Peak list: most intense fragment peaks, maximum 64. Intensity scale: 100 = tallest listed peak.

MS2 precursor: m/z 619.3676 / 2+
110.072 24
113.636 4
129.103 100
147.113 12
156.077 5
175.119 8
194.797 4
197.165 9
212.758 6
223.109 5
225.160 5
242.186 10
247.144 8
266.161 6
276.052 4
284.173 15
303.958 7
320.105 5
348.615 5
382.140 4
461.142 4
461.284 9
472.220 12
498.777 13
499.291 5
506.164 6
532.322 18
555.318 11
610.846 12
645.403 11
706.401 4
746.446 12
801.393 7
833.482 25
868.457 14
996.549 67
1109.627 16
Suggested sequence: KIYSTLAGTRK
Confidence: 99%
PTMs: none
Chemical formula: C55H96N16O16
Precursor error: +1.3 ppm
Explained intensity: 66%
Bond coverage: 8 of 10
Protein match: Electrogenic aspartate/glutamate antiporter SLC25A12, mitochondrial (Slc25a12, Q8BH59)
Organism: Mus musculus
Precursor neutral mass: 1236.721 Da
Stretches of unproven order: G8-R10
Interpreted peaks: y(1)-H2O 129.103, y(1) 147.113, b(2)-NH3 225.160, b(2) 242.186, y(4) 461.284, y(9)^2 498.777, y(5) 532.322, y(10)^2 555.318, parent-NH3^2 610.846, y(6) 645.403, b(6) 706.401, y(7) 746.446, y(8) 833.482, y(9) 996.549, y(10) 1109.627

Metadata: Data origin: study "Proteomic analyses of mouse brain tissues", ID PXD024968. Organism(s): Mus musculus. The proteins underwent trypsin digestion. MS instrument: Q Exactive HF | fragmentation: HCD.